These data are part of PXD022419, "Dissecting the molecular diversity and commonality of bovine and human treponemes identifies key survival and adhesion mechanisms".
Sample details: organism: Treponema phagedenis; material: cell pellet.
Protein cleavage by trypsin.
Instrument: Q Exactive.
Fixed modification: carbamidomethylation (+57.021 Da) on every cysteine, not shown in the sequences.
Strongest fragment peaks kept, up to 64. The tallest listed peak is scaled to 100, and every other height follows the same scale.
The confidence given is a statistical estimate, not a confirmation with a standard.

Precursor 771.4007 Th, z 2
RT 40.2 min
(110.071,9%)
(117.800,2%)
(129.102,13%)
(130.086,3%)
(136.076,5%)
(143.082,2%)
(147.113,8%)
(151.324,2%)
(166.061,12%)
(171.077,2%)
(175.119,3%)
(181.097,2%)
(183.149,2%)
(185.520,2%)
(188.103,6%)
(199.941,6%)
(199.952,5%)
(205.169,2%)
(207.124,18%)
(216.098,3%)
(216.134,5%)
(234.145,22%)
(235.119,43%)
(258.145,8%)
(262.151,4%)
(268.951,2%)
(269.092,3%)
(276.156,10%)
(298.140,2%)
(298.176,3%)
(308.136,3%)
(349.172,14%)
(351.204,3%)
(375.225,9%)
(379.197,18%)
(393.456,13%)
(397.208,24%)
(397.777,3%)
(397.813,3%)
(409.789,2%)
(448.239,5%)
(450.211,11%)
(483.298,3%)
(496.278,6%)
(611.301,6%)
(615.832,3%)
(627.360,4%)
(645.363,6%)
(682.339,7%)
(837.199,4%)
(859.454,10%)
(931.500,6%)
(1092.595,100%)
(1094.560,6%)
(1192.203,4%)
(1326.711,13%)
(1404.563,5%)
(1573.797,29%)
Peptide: NTPHPLSIAYVDSK
Conf.: 99%
Mods: none; Elemental formula: C69H108N18O22; Theoretical neutral mass: 1540.7886 Da; Neutral mass: 1540.787 Da; Residues the ladder does not order: N1-T2, P3-H4, P5-I8
Explained peaks: 110.071 H immonium, 129.102 y1-H2O, 130.086 y1-NH3, 136.076 Y immonium, 147.113 y1, 188.103 a2, 207.124 internal PH-CO, 216.098 b2, 216.134 y2-H2O, 234.145 y2, 235.119 internal PH, 298.176 internal PLS, 349.172 y3, 448.239 y4, 450.211 b4, 611.301 y5, 645.363 internal PLSIAY, 682.339 y6, 931.500 b9, 1092.595 y10, 1094.560 b10, 1326.711 y12